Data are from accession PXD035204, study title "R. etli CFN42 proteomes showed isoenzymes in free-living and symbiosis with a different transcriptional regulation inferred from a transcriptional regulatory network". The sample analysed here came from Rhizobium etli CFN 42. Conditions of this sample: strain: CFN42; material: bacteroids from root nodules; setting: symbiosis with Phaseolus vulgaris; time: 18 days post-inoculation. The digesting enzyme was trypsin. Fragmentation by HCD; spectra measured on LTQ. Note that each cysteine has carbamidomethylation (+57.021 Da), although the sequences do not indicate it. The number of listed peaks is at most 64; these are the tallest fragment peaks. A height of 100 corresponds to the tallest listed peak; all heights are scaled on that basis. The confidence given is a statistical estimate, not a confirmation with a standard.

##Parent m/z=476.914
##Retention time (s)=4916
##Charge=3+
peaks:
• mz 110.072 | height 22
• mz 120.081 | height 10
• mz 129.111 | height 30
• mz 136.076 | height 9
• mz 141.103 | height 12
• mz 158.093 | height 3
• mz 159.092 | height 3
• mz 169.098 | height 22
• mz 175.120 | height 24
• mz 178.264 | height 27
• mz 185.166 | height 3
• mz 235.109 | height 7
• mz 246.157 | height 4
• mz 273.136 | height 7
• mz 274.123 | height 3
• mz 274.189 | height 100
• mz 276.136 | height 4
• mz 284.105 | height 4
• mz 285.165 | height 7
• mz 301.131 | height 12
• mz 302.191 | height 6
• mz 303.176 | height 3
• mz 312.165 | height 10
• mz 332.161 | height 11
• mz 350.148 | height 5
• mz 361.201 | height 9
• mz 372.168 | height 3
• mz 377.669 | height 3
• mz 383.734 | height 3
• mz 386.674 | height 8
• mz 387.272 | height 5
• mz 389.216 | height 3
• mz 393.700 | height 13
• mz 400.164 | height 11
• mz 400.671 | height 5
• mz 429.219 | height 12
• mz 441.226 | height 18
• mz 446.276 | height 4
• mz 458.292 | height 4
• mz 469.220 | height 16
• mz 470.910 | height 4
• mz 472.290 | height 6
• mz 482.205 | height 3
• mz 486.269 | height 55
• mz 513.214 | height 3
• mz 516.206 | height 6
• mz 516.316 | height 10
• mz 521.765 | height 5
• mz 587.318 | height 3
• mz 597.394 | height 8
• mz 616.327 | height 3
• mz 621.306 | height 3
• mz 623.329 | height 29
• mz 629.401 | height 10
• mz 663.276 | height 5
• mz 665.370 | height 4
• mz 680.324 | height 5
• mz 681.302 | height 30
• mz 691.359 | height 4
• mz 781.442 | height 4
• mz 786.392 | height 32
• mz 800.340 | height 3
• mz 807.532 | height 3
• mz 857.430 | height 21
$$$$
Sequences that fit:
1. EDRDFHLEIVR [0.99]
Modified residues: none | Monoisotopic mass: 1427.7157 Da | Share of listed intensity explained: 30% | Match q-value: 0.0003 | Species: Rhizobium etli | Observed mass: 1427.720 Da
Explained peaks:
110.072	immonium H
120.081	immonium F
158.093	y1-NH3
175.120	y1
274.189	y2
383.734	y6++
387.272	y3
400.164	internal-DFH
400.671	b6++
470.910	p-H2O+++
516.206	b4
516.316	y4
629.401	y5
663.276	b5
800.340	b6